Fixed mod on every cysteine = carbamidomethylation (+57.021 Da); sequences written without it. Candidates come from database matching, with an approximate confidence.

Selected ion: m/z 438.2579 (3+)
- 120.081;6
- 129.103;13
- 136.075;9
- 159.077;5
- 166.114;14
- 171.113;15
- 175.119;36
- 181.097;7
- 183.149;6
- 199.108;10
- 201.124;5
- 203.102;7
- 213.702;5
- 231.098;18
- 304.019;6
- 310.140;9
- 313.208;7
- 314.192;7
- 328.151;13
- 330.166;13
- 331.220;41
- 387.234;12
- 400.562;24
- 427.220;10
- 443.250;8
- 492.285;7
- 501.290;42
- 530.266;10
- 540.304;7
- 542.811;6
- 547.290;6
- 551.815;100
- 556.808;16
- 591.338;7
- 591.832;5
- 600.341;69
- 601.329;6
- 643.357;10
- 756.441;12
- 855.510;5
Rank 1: IPTEVLITDRR (prob. 99%)
Modifications: none
Molecular formula: C57H101N17O18
Matched intensity: 88%
Backbone bonds with an ion: 7 of 10
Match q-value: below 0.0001
Residues the ladder does not order: E4-V5, T8-D9
Matched peaks:
166.114  y2^2
171.113  int. PT-CO
175.119  y1
181.097  int. PT-H2O
183.149  a2
199.108  int. PT
203.102  int. TE-CO
231.098  int. TE
310.140  int. PTE-H2O
313.208  y2-H2O
314.192  y2-NH3
328.151  int. PTE
330.166  int. TEV
331.220  y2
387.234  y6^2
400.562  y10^3
427.220  int. PTEV
443.250  int. TEVL
492.285  y8-H2O^2
501.290  y8^2
530.266  y4-NH3
540.304  b5
542.811  y9-H2O^2
547.290  y4
551.815  y9^2
591.338  y10-H2O^2
591.832  y10-NH3^2
600.341  y10^2
643.357  y5-NH3
756.441  y6-NH3
855.510  y7-NH3

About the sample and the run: Sample organism: Helicobacter cinaedi CCUG 18818 = ATCC BAA-847. Enzyme used for proteolysis: trypsin. Instrument: Q Exactive HF.